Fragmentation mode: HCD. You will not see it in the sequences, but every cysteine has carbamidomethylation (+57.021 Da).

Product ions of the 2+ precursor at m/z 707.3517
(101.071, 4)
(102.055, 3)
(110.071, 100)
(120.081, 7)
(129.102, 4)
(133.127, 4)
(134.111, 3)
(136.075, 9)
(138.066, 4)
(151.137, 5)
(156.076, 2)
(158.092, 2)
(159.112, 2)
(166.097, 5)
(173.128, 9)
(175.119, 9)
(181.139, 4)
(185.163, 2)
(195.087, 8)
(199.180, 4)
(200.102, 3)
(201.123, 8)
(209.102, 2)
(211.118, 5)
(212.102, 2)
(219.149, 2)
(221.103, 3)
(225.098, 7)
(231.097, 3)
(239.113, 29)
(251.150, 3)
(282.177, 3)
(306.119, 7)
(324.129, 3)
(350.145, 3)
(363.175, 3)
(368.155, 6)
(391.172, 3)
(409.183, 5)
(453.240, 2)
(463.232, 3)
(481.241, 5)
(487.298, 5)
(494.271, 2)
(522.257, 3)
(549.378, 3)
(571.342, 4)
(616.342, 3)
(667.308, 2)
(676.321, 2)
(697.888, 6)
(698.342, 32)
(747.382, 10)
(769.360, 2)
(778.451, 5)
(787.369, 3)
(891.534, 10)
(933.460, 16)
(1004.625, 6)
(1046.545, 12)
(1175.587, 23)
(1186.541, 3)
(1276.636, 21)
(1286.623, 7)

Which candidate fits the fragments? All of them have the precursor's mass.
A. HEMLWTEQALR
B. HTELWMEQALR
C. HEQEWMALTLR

Answer: B
In terms of matched b and y ions, the counts are 4 for A, 11 for B and 2 for C.

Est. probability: 99%
Fragment ions:
immonium Q	101.07
immonium E	102.06
immonium H	110.07
y1-NH3	158.09
y1	175.12
internal QA	200.10
a2	211.12
b2-H2O	221.10
internal TE	231.10
b2	239.11
b3-H2O	350.15
b3	368.16
b4-H2O	463.23
b4	481.24
y4	487.30
y5	616.34
parent-H2O(2+)	698.34
y6	747.38
y7	933.46
y8	1046.55
y9	1175.59
y10	1276.64